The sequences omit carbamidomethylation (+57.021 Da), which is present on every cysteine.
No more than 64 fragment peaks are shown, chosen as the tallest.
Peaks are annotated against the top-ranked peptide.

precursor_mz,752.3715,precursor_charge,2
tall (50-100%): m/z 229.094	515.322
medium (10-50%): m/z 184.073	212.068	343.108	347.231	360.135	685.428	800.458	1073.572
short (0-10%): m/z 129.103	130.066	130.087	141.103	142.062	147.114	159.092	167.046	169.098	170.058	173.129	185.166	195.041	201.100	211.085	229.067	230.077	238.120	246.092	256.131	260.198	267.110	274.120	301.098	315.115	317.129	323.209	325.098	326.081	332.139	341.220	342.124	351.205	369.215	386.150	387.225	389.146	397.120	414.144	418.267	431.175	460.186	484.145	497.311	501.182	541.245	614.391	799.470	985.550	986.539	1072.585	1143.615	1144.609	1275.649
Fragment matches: y1 at 147.11 | y2 at 260.20 | y3 at 347.23 | y4 at 418.27 | y5 at 515.32 | y6 at 614.39 | y7 at 685.43 | y8 at 800.46 | y9 at 986.54 | y10 at 1073.57 | y11 at 1144.61 | y12 at 1275.65 | b2 at 229.09 | b3 at 360.14 | b4 at 431.18 | y1-H2O at 129.10 | y1-NH3 at 130.09 | y5-H2O at 497.31 | b2-H2O at 211.09 | b2-NH3 at 212.07 | b3-H2O at 342.12 | b3-NH3 at 343.11 | b4-NH3 at 414.14 | b5-NH3 at 501.18 | a2 at 201.10 | a3 at 332.14 | internal-PA-CO at 141.10 | internal-PA at 169.10 | internal-PAS-H2O at 238.12 | internal-NM at 246.09 | internal-PAS at 256.13 | internal-SW at 274.12 | internal-NMA at 317.13 | internal-PASI at 369.22 | internal-SWN(+0.98) at 389.15 | internal-ASWN(+0.98) at 460.19 | imm. W at 159.09
Sequence: NNMASWN(+0.98)AVPASIK
Confidence: 0.99
Chemical formula: C65H102N18O21S; Mass error: +6.4 ppm; Matched intensity: 78%; Source protein: Transmembrane protease serine 11B (TMPRSS11B, Q86T26); Protein positions: 141-154; Taxon: Homo sapiens; Order not fixed by the main ion series: none

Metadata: Material from Homo sapiens was analysed. The digestion used trypsin. MS2 fragmentation method: HCD.